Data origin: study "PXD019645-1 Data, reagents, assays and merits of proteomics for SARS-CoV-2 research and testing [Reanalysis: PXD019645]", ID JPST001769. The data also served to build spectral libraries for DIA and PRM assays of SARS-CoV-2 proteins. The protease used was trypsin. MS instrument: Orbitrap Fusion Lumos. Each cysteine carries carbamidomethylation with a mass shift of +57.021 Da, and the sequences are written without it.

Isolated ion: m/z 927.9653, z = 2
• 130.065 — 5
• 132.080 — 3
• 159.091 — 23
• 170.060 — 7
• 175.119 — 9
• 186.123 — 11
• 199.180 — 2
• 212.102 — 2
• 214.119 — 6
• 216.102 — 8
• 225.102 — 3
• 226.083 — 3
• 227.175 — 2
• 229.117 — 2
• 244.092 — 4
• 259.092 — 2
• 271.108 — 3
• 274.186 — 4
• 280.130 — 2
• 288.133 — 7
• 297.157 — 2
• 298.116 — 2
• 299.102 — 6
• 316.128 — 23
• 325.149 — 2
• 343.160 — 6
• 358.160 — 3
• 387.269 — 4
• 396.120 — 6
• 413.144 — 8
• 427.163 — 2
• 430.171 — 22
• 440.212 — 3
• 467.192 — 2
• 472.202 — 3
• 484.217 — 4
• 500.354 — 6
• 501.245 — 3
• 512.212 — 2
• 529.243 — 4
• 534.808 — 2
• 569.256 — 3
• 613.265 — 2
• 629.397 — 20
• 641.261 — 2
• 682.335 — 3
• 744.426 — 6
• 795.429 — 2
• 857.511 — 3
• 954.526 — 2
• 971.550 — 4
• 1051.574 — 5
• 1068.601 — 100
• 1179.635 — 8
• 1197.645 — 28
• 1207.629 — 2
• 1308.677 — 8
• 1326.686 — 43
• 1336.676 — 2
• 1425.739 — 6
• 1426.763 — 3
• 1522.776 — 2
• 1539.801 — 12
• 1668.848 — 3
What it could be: {"WENVEEPNLDELLVR": 0.99}
Modifications: none; Precursor mass error: +0.1 ppm; Explained intensity: 86%; Cleavages seen: 14 of 14; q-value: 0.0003; Measured neutral mass: 1853.916 Da
Ions assigned:
159.091	imm(W)
175.119	y1
186.123	int. NV-CO
199.180	int. LL-CO
212.102	int. PN
214.119	int. NV
226.083	int. EN-H2O
227.175	int. LL
229.117	int. VE
244.092	int. EN
259.092	int. EE
274.186	y2
288.133	a2
298.116	b2-H2O
316.128	b2
325.149	int. ENV-H2O
343.160	int. ENV
358.160	int. VEE
387.269	y3
413.144	b3-NH3
430.171	b3
440.212	int. PNLD
472.202	int. ENVE
500.354	y4
501.245	a4
512.212	b4-NH3
529.243	b4
534.808	y9 2+
569.256	int. PNLDE
629.397	y5
641.261	b5-NH3
682.335	int. PNLDEL
744.426	y6
857.511	y7
954.526	y8-NH3
971.550	y8
1051.574	y9-NH3
1068.601	y9
1179.635	y10-H2O
1197.645	y10
1308.677	y11-H2O
1326.686	y11
1522.776	y13-NH3
1539.801	y13
1668.848	y14